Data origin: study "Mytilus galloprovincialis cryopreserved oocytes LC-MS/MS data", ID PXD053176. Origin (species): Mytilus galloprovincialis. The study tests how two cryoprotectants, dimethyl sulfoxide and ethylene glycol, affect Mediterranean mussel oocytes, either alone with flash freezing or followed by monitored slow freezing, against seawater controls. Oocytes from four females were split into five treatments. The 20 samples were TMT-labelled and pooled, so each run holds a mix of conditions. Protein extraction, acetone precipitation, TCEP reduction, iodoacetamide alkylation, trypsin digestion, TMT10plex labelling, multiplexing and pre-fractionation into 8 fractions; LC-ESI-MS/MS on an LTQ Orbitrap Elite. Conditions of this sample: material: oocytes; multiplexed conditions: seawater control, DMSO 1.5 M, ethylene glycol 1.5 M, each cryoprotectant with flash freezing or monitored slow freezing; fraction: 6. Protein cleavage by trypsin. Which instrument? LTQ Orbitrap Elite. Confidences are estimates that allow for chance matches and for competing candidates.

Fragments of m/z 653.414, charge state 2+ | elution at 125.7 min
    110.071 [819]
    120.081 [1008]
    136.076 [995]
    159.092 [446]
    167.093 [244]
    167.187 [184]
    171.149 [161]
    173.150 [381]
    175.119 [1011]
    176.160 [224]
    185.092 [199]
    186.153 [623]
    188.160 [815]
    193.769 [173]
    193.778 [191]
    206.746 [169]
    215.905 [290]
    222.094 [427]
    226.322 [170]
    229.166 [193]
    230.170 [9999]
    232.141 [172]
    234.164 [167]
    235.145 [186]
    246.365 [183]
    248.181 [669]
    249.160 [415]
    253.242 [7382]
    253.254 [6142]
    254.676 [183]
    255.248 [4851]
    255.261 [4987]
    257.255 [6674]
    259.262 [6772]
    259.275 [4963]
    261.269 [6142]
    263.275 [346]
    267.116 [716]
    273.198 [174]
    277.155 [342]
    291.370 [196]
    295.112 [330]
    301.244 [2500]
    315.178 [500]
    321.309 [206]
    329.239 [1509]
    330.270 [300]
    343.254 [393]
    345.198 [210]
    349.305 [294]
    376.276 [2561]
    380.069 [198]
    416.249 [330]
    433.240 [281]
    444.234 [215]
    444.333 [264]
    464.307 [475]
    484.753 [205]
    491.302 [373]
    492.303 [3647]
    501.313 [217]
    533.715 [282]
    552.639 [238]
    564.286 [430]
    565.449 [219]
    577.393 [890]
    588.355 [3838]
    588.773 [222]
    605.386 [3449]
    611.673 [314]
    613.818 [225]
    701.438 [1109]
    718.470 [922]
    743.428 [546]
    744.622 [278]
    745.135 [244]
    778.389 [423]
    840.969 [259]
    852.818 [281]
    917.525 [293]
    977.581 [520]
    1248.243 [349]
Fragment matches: immonium Y 136.076 | cleaved tag 230.170 | a(1) 301.244 | b(1) 329.239 | y(1) 376.276 | a(2) 464.307 | y(2) 491.302 | b(2) 492.303 | a(3) 577.393 | y(3) 588.355 | b(3) 605.386 | y(4) 701.438 | b(4) 718.470 | y(6) 977.581
Candidate: [TMT6plex]-VYLLPDK[TMT6plex]
Confidence in the match: good, 95%
Mods: a TMT 6/10/11-plex tag on the N-terminus and a TMT 6/10/11-plex tag on K7; Formula: C57[13C]8H106N10[15N]2O15; Theoretical neutral mass: 1304.8110 Da; Explained intensity: 33%; Bond coverage: 6 of 6; Protein's organism: Mytilus galloprovincialis; Precursor neutral mass: 1304.813 Da; Residues whose order the peaks leave open: none